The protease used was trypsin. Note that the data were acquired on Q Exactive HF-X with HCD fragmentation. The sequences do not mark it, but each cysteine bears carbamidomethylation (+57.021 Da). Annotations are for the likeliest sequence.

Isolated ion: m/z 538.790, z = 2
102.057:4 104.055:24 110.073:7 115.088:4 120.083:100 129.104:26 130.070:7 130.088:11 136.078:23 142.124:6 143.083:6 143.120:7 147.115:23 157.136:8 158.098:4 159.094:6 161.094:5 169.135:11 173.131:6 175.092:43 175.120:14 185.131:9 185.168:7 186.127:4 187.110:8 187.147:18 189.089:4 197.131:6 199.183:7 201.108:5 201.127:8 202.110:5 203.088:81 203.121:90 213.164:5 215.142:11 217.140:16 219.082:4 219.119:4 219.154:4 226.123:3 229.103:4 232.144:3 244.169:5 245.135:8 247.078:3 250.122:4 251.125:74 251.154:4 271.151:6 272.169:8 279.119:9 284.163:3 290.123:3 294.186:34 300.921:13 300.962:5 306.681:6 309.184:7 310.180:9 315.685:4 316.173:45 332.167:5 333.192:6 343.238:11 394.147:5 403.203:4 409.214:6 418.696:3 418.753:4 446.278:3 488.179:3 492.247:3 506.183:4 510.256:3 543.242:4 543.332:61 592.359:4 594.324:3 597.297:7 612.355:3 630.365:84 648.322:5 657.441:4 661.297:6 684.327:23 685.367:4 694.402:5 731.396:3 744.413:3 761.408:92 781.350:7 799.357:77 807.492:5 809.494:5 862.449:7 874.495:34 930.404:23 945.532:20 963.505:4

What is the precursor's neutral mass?
Evaluating 2 × (m/z − 1.00728) gives 1075.565 Da.

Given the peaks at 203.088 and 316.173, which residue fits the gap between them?
The gap comes to 113.085. The residue that fits is leucine or isoleucine (L/I), residue mass 113.084.

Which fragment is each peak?
175.120 y1 +R, 232.144 y2 +G, 333.192 y3 +T, 446.278 y4 +I, 543.332 y5 +P, 272.169 y5(2+), 630.365 y6 +S, 315.685 y6(2+), 761.408 y7 +M, 874.495 y8 +I, 945.532 y9 +A, 203.088 b2 +MA, 316.173 b3 +I, 612.355 y6-18, 306.681 y6-18(2+), 175.092 a2, 332.167 internal-IMS, 403.203 internal-AIMS, 104.055 Imm-M

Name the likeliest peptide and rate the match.
MAIMSPITGR (very high)

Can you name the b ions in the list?
b2 and b3.

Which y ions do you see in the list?
y1, y2, y3, y4, y5, y6, y7, y8 and y9.

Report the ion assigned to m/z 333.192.
At m/z 333.192 the ion is y3, which denotes the last 3 residues (TGR), charge 1+.